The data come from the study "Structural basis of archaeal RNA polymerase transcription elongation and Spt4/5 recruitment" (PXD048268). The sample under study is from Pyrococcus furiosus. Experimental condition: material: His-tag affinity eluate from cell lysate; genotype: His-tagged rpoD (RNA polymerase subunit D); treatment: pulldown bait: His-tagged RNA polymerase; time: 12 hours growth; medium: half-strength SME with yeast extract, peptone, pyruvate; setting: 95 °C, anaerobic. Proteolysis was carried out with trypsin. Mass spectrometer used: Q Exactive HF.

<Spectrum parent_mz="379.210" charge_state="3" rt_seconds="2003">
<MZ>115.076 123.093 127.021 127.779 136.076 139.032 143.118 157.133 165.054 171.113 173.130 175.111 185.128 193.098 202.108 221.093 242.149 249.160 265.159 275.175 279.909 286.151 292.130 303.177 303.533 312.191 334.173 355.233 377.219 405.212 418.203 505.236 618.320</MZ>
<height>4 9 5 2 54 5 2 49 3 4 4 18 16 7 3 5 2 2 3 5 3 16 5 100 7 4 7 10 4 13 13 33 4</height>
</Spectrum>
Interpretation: AILGYLSDQR
Certainty: very high
Molecular formula: C50H82N14O16 | Monoisotopic mass: 1134.6033 Da | Share of listed intensity explained: 76% | Cleavages seen: 6 of 9 | Protein: Uncharacterized protein (PFDSM3638_02810, A0A5C0XNQ3) | Location: 159-168 | Taxon: Pyrococcus furiosus | Neutral mass: 1134.608 Da | Order not fixed by the main ion series: A1-I2, L3-G4, Q9-R10
Peak identities:
Imm-Y	136.076
internal LG-CO	143.118
a2	157.133
internal LG	171.113
b2	185.128
internal GY-CO	193.098
internal GY	221.093
y2-NH3	286.151
y2	303.177
internal LGY	334.173
b4	355.233
y3	418.203
y4	505.236
y5	618.320